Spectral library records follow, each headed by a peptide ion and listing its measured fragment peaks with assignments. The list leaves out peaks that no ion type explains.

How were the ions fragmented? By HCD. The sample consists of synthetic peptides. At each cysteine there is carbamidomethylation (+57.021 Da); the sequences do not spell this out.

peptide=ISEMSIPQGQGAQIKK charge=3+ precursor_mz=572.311
129.10	59	y1-H2O+
147.11	40	y1+
173.13	213	a2+
183.11	58	b2-H2O+
183.15	33	internal-IP-CO
199.07	19	internal-SE-H2O
201.12	246	b2+
211.14	22	internal-IP
217.08	56	internal-SE
226.12	51	internal-PQ
261.09	18	internal-EM
275.21	34	y2+
312.16	134	b3-H2O+
330.11	66	internal-SEM-H2O
330.17	72	b3+
348.12	90	internal-SEM
415.25	19	y8++
433.21	22	a4+
435.15	63	internal-SEMS
443.20	53	b4-H2O+
461.21	32	b4+
519.29	31	y10-NH3++
520.24	25	a5+
527.80	999	y10++
530.23	118	b5-H2O+
548.24	48	b5+
566.31	47	p-H2O+++
584.35	107	y11++
627.86	241	y12++
643.31	24	b6-H2O+
644.41	60	y6+
661.32	25	b6+
693.38	348	y13++
748.90	88	y14-H2O++
757.90	511	y14++
792.42	71	y15-H2O++
801.42	812	y15++
829.49	91	y8+
1054.60	467	y10+
Match confidence: 0.99

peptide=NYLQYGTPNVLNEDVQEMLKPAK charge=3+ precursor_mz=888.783
136.08	97	imm(Y)
242.15	158	internal-LQ
250.12	704	a2+
278.11	713	b2+
315.20	487	y3+
374.17	138	b3-NH3+
391.20	798	b3+
405.21	106	internal-YLQ
443.30	135	y4+
450.20	86	internal-QYGT
519.25	96	b4+
682.32	141	b5+
904.47	120	y16-NH3++
912.98	999	y16++
954.99	73	y17-NH3++
963.50	116	y17++
964.00	159	y17++ isotope
983.51	203	y18-NH3++
992.01	664	y18++
1043.59	110	y9+
1064.54	192	y19-H2O++
1073.55	992	y19++
1128.58	173	y20-H2O++
1129.06	492	y20-NH3++
1137.58	282	y20++
1138.08	457	y20++ isotope
1194.12	328	y21++
1401.72	182	y12+
1514.79	222	y13+
Match confidence: 0.99